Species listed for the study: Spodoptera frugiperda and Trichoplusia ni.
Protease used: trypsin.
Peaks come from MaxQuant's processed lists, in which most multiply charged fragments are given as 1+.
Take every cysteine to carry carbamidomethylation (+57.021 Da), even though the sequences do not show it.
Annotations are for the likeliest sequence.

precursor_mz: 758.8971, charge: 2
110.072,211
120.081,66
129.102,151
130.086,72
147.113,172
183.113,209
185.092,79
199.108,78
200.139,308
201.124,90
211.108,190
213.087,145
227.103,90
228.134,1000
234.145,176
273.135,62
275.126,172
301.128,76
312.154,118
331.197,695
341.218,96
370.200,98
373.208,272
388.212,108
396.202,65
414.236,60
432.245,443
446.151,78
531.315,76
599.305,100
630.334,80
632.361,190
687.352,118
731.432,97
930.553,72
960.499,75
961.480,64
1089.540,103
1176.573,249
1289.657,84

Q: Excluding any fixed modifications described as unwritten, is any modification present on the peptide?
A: No modification to report.

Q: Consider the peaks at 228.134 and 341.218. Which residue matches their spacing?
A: Gap 113.084: leucine or isoleucine (L/I), residue mass 113.084.

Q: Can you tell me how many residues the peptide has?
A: 14 residues.

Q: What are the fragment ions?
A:
147.113,y1
234.145,y2
331.197,y3
432.245,y4
531.315,y5
632.361,y6
731.432,y7
960.499,y9
1089.540,y10
1176.573,y11
1289.657,y12
228.134,b2
341.218,b3
129.102,y1-H2O
130.086,y1-NH3
414.236,y4-H2O
211.108,b2-NH3
200.139,a2
183.113,int LS-H2O
185.092,int PS
199.108,int TP
201.124,int LS
446.151,int SEND

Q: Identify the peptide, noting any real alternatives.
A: INLSENDVTVTPSK
Posterior probability: 0.99
Close rivals: nothing close

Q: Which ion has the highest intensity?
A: Assignment for m/z 228.134: b2, i.e. the first 2 residues (IN), charge 1+.